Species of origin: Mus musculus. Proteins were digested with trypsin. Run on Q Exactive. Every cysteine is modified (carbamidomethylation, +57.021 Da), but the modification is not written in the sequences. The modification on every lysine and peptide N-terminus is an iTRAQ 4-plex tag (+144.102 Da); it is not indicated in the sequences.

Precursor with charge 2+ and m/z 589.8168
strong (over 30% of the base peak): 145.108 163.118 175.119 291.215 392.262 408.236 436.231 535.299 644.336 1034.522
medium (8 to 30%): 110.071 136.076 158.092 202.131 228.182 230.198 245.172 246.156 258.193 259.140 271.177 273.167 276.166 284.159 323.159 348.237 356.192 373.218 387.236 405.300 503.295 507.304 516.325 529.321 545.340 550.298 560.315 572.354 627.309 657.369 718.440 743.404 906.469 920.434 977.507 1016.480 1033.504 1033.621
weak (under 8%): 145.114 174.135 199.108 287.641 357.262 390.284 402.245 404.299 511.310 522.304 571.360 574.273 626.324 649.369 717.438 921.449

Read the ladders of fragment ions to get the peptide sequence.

Neutral precursor mass: 1177.619 Da, from m/z 589.8168 at charge 2+.

y-ion ladder, read starting at the C-terminus, from H2O plus a proton (19.018):
y1 175.119: +156.101 = R
y2 276.166: +101.047 = T
y3 373.218: +97.052 = P
y? 644.336: +271.118 = tentatively D + R, order unknown
y? 743.404: +99.068 = V
y? 906.469: +163.065 = Y
y? 977.507: +71.038 = A
The last y ion falls 201.12 short of MH+, which corresponds to G with the terminal +144.10

b ions in order from the N-terminus, measured from a proton (1.007):
b1 202.131: +201.124 = G with the terminal +144.10
b2 273.167: +71.036 = A
b3 436.231: +163.064 = Y
b4 535.299: +99.068 = V

Result: GAYV[271.118]PTR, incomplete where a mass is shown.

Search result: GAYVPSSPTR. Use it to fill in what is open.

271.118: PSS, 271.117 by calculation
The whole peptide comes to 1177.621 Da, against 1177.619 measured.

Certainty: 99%
Assigned peaks:
| m/z | ion |
|---|---|
| 136.08 | Imm-Y |
| 145.11 | tag ion |
| 158.09 | y1-NH3 |
| 174.14 | a1 |
| 175.12 | y1 |
| 199.11 | internal PT |
| 202.13 | b1 |
| 245.17 | a2 |
| 259.14 | y2-NH3 |
| 273.17 | b2 |
| 276.17 | y2 |
| 284.16 | internal VPS |
| 356.19 | y3-NH3 |
| 373.22 | y3 |
| 408.24 | a3 |
| 436.23 | b3 |
| 507.30 | a4 |
| 535.30 | b4 |
| 626.32 | y6-H2O |
| 627.31 | y6-NH3 |
| 644.34 | y6 |
| 743.40 | y7 |
| 906.47 | y8 |
| 977.51 | y9 |